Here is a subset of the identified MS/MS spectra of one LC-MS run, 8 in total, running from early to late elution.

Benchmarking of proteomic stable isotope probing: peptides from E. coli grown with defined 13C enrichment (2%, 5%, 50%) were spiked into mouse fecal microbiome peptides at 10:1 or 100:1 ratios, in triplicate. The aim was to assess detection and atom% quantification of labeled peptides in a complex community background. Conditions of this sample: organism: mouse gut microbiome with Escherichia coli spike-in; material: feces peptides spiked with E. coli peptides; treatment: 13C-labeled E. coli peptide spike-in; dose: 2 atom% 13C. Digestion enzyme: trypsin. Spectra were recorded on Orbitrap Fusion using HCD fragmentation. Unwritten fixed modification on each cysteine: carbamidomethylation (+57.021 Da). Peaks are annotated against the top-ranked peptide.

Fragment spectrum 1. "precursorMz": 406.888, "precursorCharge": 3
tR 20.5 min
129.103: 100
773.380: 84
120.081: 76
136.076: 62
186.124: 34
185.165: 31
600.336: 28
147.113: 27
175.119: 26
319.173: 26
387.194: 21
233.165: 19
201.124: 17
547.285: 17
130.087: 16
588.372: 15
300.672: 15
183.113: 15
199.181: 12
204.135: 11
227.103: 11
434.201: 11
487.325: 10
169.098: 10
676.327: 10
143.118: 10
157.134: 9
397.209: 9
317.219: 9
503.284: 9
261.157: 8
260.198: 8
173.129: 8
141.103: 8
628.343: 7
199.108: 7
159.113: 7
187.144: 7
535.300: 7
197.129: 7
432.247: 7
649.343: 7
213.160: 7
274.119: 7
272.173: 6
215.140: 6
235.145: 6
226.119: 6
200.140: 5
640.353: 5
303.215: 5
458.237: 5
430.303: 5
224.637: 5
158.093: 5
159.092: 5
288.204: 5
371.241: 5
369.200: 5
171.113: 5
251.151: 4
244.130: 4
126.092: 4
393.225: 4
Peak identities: 120.08 [imm. F] | 158.09 [y1-NH3] | 175.12 [y1] | 233.17 [a2] | 261.16 [b2] | 319.17 [y3] | 387.19 [y7++] | 434.20 [y4] | 547.29 [y5] | 676.33 [y6] | 773.38 [y7]
Likeliest peptide: LFGKPEIDGSR 99%
Modifications: none; Theoretical neutral mass: 1217.6404 Da; Matched intensity: 32%; Measured neutral mass: 1217.642 Da

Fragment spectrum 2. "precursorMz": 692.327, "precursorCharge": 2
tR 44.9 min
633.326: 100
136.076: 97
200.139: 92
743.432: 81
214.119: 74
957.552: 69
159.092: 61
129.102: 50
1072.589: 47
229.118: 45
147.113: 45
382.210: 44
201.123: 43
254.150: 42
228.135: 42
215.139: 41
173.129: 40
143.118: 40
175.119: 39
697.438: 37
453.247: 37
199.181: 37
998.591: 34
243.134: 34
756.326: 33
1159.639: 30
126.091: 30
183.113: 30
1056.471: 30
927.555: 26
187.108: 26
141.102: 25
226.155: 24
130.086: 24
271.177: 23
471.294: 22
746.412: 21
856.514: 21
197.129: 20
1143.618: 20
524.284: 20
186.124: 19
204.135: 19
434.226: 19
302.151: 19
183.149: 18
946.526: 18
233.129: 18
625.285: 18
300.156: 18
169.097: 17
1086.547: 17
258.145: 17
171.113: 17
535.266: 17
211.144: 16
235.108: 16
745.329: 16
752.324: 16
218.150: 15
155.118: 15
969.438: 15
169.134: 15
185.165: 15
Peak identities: 129.10 [y1-H2O] | 130.09 [y1-NH3] | 136.08 [imm. Y] | 147.11 [y1] | 201.12 [a2] | 229.12 [b2] | 258.15 [y2-H2O] | 625.29 [y5] | 756.33 [y6] | 969.44 [y8] | 1056.47 [y9]
Likeliest peptide: IDVSNVMAYDEK 99%
Modifications: none; Theoretical neutral mass: 1382.6388 Da; Matched intensity: 20%; Measured neutral mass: 1382.639 Da

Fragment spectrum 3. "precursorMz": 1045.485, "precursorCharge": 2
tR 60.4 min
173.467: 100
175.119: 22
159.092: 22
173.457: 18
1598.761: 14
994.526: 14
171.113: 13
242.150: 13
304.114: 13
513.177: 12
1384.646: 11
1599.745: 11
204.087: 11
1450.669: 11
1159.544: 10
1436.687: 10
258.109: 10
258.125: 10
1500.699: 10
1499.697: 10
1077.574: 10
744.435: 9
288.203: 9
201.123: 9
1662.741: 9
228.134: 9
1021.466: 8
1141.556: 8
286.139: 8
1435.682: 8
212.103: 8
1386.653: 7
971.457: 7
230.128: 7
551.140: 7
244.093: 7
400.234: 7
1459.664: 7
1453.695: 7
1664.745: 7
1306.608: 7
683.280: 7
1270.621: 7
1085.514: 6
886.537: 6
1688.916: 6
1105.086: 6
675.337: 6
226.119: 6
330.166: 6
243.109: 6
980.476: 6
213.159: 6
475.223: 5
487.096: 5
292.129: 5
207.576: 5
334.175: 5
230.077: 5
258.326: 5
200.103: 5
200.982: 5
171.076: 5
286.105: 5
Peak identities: 159.09 [imm. W] | 171.11 [b2] | 175.12 [y1] | 242.15 [b3] | 288.20 [y2] | 744.44 [y6] | 994.53 [y8] | 1077.57 [y9-CH4SO] | 1141.56 [y9] | 1384.65 [y11] | 1435.68 [y12-CH4SO] | 1436.69 [y12-CH4SO iso1] | 1662.74 [y13]
Likeliest peptide: VAAWYDNEM[Oxidation]SYTNQLIR 99%
Modifications: oxidation on M9; Theoretical neutral mass: 2088.9575 Da; Matched intensity: 25%; Measured neutral mass: 2088.955 Da

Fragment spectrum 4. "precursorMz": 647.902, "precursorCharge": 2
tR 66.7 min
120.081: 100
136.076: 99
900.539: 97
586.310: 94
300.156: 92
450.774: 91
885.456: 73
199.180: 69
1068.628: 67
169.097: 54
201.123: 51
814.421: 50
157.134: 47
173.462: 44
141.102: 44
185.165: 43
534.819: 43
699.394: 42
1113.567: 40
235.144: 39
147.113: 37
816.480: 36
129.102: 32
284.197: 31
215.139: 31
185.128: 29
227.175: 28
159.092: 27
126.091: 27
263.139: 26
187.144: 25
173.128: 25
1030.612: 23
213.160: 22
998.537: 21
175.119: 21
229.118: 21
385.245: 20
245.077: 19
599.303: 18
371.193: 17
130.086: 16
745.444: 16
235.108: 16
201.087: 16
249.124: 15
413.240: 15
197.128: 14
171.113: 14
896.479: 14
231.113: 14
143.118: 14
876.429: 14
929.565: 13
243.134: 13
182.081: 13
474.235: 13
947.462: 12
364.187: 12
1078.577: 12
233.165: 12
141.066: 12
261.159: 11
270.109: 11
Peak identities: 129.10 [y1-H2O] | 130.09 [y1-NH3] | 147.11 [y1] | 199.18 [a2] | 227.18 [b2] | 450.77 [y8++] | 534.82 [y10++] | 900.54 [y8] | 1068.63 [y10]
Likeliest peptide: IIPAPSIETLLK 90%
Modifications: none; Theoretical neutral mass: 1293.7908 Da; Matched intensity: 23%; Measured neutral mass: 1293.789 Da
Looks chimeric with: VYTLAEAVSLVK (2+, m/z 646.88): 263.14 [b2] | 364.19 [b3] | 745.44 [y7] | 816.48 [y8] | 929.57 [y9] | 1030.61 [y10]

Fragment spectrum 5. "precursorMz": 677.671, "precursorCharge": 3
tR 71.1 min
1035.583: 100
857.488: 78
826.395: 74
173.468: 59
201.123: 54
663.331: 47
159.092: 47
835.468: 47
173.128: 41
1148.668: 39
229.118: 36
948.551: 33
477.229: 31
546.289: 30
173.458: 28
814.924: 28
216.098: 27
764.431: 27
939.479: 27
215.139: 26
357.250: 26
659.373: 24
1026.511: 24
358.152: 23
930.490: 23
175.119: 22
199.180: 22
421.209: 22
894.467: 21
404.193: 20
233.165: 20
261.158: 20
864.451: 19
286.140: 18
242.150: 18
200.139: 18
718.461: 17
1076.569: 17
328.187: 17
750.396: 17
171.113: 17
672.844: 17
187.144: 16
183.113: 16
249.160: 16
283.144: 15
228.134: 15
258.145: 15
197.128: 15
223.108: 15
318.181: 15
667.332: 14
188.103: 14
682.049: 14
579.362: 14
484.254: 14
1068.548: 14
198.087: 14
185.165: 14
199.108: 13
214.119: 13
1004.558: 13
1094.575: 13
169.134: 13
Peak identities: 201.12 [a2] | 229.12 [b2] | 261.16 [y2] | 328.19 [b3] | 546.29 [y5] | 659.37 [y6] | 930.49 [y9]
Likeliest peptide: VEVVTPEESMGDVIGDLNK 90%
Modifications: none; Theoretical neutral mass: 2029.9878 Da; Matched intensity: 12%; Measured neutral mass: 2029.991 Da

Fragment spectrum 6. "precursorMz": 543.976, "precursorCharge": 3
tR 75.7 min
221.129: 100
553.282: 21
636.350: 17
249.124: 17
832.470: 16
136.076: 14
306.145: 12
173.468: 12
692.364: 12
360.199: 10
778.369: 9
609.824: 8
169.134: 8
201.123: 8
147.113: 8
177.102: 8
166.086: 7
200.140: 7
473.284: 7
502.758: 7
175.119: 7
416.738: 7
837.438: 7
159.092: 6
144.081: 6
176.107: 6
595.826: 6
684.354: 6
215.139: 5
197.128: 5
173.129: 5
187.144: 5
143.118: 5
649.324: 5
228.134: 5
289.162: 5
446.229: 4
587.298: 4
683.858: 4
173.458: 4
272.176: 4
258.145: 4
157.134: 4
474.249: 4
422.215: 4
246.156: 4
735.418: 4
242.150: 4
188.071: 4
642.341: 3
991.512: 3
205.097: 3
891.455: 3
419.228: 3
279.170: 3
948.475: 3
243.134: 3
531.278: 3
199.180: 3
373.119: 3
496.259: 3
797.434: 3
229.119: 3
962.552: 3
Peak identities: 136.08 [imm. Y] | 175.12 [y1] | 289.16 [y3] | 360.20 [y4] | 416.74 [y8++] | 473.28 [y5] | 636.35 [y6] | 735.42 [y7] | 832.47 [y8]
Likeliest peptide: VNGVLMALPVYLAGGR 90%
Modifications: none; Theoretical neutral mass: 1628.9072 Da; Matched intensity: 17%; Measured neutral mass: 1628.906 Da

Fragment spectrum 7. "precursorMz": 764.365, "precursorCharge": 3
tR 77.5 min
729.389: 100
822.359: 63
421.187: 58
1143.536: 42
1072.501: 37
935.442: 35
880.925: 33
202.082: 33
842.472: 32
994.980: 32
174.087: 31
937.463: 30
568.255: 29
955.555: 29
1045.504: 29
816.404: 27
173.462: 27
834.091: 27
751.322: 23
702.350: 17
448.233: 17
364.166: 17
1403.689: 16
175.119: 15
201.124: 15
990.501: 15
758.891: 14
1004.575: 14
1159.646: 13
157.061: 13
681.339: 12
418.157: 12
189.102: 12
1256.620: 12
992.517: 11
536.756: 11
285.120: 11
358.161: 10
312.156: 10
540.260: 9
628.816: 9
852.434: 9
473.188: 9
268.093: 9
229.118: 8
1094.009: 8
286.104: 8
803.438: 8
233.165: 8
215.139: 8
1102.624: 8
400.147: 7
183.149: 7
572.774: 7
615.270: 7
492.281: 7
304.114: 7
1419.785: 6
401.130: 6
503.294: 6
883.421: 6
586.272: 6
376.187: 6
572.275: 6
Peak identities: 174.09 [a2] | 175.12 [y1] | 189.10 [y3++] | 201.12 [DL-CO internal] | 202.08 [b2] | 229.12 [DL internal] | 285.12 [b3-H2O] | 286.10 [b3-NH3] | 304.11 [STD internal] | 358.16 [DLE internal] | 376.19 [DIF internal] | 400.15 [b4-H2O] | 401.13 [b4-NH3] | 418.16 [b4] | 448.23 [y4] | 473.19 [DLED internal] | 536.76 [y10++] | 572.28 [y11++] | 572.77 [y11++ iso1] | 628.82 [y12++] | 702.35 [y13++] | 751.32 [y7] | 758.89 [y14++] | 816.40 [y15++] | 822.36 [y8] | 880.93 [y16++] | 935.44 [y9] | 937.46 [y17++] | 994.98 [y18++] | 1045.50 [y19++] | 1072.50 [y10] | 1143.54 [y11] | 1256.62 [y12] | 1403.69 [y13]
Likeliest peptide: NSTDLEDIFIAHIAGMDAMAR 99%
Modifications: none; Theoretical neutral mass: 2290.0722 Da; Matched intensity: 56%; Measured neutral mass: 2290.073 Da

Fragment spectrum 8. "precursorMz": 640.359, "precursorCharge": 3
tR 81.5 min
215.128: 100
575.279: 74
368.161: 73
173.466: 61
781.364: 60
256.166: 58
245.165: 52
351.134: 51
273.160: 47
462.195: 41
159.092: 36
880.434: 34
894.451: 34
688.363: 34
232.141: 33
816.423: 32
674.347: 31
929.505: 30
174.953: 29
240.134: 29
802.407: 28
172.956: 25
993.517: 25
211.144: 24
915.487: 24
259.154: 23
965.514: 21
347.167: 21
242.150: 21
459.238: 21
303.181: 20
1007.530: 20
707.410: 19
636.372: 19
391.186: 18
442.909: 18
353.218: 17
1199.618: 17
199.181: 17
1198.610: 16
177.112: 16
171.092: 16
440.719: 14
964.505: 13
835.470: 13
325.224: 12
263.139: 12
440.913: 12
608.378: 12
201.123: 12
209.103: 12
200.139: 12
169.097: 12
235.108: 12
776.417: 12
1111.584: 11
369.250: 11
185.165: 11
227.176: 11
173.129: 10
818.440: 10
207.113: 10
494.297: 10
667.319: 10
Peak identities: 256.17 [b3] | 369.25 [b4] | 494.30 [y4] | 608.38 [b7] | 636.37 [y6] | 707.41 [y7] | 818.44 [y8-NH3] | 835.47 [y8] | 964.51 [y9] | 1111.58 [y10] | 1198.61 [y11] | 1199.62 [y11 iso1]
Likeliest peptide: AAILPAAISFEQAAASFLK 90%
Modifications: none; Theoretical neutral mass: 1918.0564 Da; Matched intensity: 13%; Measured neutral mass: 1918.055 Da
Looks chimeric with: AHPDVFNILLQVLDDGR (3+, m/z 641.34): 209.10 [b2] | 232.14 [y2] | 347.17 [y3] | 462.20 [y4] | 575.28 [y5] | 667.32 [b6] | 674.35 [y6] | 781.36 [b7] | 802.41 [y7] | 894.45 [b8] | 915.49 [y8] | 1007.53 [b9]